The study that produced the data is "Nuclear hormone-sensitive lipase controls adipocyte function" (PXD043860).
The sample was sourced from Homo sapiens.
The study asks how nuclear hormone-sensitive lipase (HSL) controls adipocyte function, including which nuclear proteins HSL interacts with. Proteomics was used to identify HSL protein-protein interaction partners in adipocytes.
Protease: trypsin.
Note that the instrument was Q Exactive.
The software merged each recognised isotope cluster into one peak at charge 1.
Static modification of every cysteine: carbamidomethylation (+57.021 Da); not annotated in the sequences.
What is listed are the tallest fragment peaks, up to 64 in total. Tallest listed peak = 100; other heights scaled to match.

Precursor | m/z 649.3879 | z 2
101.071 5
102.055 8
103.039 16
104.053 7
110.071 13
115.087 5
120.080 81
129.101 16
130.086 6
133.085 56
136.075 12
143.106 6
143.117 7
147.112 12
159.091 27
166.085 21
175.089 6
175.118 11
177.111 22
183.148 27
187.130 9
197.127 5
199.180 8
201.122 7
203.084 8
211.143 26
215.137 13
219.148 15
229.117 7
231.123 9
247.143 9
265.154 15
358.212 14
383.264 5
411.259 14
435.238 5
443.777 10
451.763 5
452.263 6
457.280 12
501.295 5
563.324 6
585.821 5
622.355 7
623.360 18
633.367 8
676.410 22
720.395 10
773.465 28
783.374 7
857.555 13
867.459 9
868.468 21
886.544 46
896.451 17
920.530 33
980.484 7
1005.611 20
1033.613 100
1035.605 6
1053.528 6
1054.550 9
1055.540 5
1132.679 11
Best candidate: KHPSLIPLFVF (99%)
Theoretical neutral mass: 1296.7594 Da; Mass error: +1.4 ppm; Explained intensity: 42%; Backbone bonds with an ion: 6 of 10; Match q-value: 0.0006; Protein match: Cytochrome c oxidase subunit NDUFA4 (NDUFA4, O00483); Protein's organism: Homo sapiens; Termini: one end was not made by the enzyme
Annotation:
101.071 5 ?
102.055 8 ?
103.039 16 ?
104.053 7 ?
110.071 13 H immonium
115.087 5 ?
120.080 81 F immonium
129.101 16 ?
130.086 6 ?
133.085 56 ?
136.075 12 ?
143.106 6 ?
143.117 7 ?
147.112 12 ?
159.091 27 ?
166.085 21 y1
175.089 6 ?
175.118 11 ?
177.111 22 ?
183.148 27 ?
187.130 9 ?
197.127 5 ?
199.180 8 ?
201.122 7 ?
203.084 8 ?
211.143 26 ?
215.137 13 ?
219.148 15 ?
229.117 7 ?
231.123 9 ?
247.143 9 y2-H2O
265.154 15 y2
358.212 14 int(PLF)
383.264 5 ?
411.259 14 int(PSLI)
435.238 5 ?
443.777 10 b8^2
451.763 5 ?
452.263 6 ?
457.280 12 int(PLFV)
501.295 5 ?
563.324 6 b5
585.821 5 ?
622.355 7 y5
623.360 18 ?
633.367 8 ?
676.410 22 b6
720.395 10 ?
773.465 28 b7
783.374 7 ?
857.555 13 ?
867.459 9 ?
868.468 21 ?
886.544 46 b8
896.451 17 ?
920.530 33 ?
980.484 7 ?
1005.611 20 ?
1033.613 100 b9
1035.605 6 ?
1053.528 6 ?
1054.550 9 ?
1055.540 5 ?
1132.679 11 b10